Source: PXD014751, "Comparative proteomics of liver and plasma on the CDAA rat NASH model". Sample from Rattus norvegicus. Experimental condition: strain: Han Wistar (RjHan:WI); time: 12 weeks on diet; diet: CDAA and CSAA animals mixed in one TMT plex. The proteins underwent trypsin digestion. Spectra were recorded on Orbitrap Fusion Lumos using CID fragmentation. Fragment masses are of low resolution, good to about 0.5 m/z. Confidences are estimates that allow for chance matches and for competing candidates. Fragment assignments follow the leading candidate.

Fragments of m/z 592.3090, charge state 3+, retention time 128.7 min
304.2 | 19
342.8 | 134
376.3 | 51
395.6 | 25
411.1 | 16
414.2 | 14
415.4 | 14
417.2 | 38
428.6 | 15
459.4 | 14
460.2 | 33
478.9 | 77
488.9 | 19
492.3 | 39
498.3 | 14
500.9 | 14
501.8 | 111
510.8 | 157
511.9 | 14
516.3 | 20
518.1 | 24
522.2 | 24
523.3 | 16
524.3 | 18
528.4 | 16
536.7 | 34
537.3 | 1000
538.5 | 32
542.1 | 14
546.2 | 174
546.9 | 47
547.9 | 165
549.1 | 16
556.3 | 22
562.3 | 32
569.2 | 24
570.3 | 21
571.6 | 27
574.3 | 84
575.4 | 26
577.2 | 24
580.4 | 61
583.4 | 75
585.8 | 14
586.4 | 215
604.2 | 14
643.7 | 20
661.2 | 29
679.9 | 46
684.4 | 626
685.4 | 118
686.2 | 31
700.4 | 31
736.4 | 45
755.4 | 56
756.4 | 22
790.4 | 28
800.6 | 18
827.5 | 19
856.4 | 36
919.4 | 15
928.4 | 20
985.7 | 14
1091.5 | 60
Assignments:
y3+ +LER 417.2
y6+ +PAV 684.4
y6++ 342.8
y7+ +A 755.4
y8+ +T 856.4
b5+ 661.2
b6+ +E 790.4
b7+ +E 919.4
b7++ 460.2
b8++ +T 510.8
b9+ +A 1091.5
b9++ 546.2
b12++ +PAV 679.9
b13++ +L 736.4
b8-H2O++ 501.8
b9-H2O++ 537.3
a4+ 562.3
y6+ isotope 685.4
y7+ isotope 756.4
ID: (tmt)-AGTMAEETAPAVLER
Match confidence: 99%
Close rivals: none found
Mods: a TMT 6/10/11-plex tag on the N-terminus
Molecular formula: C72[13C]4H128N19[15N]O26S
Monoisotopic mass: 1773.9134 Da
Explained intensity: 64%
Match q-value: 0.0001
Organism: Rattus norvegicus
Termini: one end was not made by the enzyme
Stretches of unproven order: A1-A5, P10-V12, E14-R15